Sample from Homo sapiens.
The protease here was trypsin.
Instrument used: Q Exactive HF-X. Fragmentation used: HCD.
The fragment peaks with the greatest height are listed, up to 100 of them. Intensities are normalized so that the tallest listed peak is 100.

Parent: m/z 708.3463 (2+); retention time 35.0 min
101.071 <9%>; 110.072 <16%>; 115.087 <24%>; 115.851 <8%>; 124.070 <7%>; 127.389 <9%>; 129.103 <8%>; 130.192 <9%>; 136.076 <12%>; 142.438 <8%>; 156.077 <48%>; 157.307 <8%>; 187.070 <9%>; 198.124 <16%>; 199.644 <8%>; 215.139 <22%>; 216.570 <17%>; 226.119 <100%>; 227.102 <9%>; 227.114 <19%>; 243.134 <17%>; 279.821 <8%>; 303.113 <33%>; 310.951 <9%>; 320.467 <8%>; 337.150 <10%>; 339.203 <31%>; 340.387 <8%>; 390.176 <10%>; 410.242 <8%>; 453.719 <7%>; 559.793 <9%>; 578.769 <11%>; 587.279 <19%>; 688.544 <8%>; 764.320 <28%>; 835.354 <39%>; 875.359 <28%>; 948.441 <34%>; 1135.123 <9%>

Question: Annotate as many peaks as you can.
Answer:
- 101.071: immonium Q
- 110.072: immonium H
- 136.076: immonium Y
- 156.077: y1
- 215.139: a2
- 227.114: y2
- 243.134: b2
- 339.203: internal PQI
- 390.176: y3
- 410.242: internal PQIA
- 578.769: y11-NH3(2+)
- 587.279: y11(2+)
- 764.320: y7
- 835.354: y8
- 948.441: y9

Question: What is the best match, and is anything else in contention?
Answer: LEPQIASASEYAH
Posterior probability: 99%
Not ruled out: none in contention

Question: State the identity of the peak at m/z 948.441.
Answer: m/z 948.441, ion y9, the last 9 residues (IASASEYAH), charge 1+.